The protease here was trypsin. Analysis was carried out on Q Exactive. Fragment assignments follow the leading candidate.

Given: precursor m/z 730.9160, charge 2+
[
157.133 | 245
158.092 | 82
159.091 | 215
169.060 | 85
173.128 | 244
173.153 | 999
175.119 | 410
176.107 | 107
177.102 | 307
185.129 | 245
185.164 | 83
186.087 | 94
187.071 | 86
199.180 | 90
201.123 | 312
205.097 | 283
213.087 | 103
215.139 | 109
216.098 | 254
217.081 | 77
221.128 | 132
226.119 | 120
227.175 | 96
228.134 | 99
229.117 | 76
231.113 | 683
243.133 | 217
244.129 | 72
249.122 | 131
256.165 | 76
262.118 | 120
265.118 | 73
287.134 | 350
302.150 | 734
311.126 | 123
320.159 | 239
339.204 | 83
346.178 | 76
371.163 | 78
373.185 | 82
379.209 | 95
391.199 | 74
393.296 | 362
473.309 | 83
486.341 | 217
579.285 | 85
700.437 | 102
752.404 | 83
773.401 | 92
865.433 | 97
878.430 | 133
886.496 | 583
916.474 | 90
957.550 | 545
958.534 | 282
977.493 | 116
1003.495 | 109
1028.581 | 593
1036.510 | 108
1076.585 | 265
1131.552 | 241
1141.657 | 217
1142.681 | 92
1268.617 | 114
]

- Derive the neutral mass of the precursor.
  The neutral mass is 1459.817 Da, from (m/z − 1.00728) × 2.

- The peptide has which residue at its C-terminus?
  R, arginine.

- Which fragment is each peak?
  175.12  y1+ +R
486.34  y4+ +VLV
700.44  y6+ +VD
886.50  y8+ +GE
957.55  y9+ +A
1028.58  y10+ +A
1141.66  y11+ +L
249.12  b2+ +FT
320.16  b3+ +A
158.09  y1-NH3+
231.11  b2-H2O+
302.15  b3-H2O+
221.13  a2+
256.17  int(ALA)

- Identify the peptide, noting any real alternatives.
  FTALAAGEVDVLVR
Assignment confidence: 0.90

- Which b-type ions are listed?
  b2 and b3.

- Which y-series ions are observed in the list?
  y1, y4, y6, y8, y9, y10 and y11.

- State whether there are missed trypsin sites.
  No site was missed.

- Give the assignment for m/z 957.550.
  What appears at m/z 957.550 is y9+, namely the last 9 residues (AGEVDVLVR), charge 1+.